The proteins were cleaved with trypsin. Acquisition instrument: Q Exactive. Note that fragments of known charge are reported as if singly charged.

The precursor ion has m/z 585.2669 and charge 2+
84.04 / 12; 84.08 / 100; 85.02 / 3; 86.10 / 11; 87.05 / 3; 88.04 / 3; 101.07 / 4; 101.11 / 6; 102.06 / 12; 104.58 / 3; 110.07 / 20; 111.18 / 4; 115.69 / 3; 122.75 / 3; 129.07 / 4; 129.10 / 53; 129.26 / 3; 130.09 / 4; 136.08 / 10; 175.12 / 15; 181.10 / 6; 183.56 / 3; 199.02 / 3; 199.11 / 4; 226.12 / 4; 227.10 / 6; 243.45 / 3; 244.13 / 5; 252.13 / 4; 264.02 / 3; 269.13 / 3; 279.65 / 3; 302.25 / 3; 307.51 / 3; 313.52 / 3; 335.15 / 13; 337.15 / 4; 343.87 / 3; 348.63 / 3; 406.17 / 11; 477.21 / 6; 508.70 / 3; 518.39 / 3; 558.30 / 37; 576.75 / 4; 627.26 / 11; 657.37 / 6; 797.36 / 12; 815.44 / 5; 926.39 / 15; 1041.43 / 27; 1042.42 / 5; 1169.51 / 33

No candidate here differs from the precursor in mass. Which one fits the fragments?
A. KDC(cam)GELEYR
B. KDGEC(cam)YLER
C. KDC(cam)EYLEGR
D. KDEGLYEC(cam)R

D, peptide KDEGLYEC(cam)R. Compare the matched b and y ions: 4 for A, 4 for B, 5 for C and 7 for D.

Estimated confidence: firm
Peak annotations: 84.04 imm E-H2O, 84.08 imm K-NH3, 86.10 imm L/I, 88.04 imm D, 101.11 a1+, 102.06 imm E, 136.08 imm Y, 175.12 y1+, 226.12 b2-H2O+, 227.10 b2-NH3+, 244.13 b2+, 335.15 y2+, 576.75 precursor-NH3++, 627.26 y4+, 797.36 y6+, 926.39 y7+, 1041.43 y8+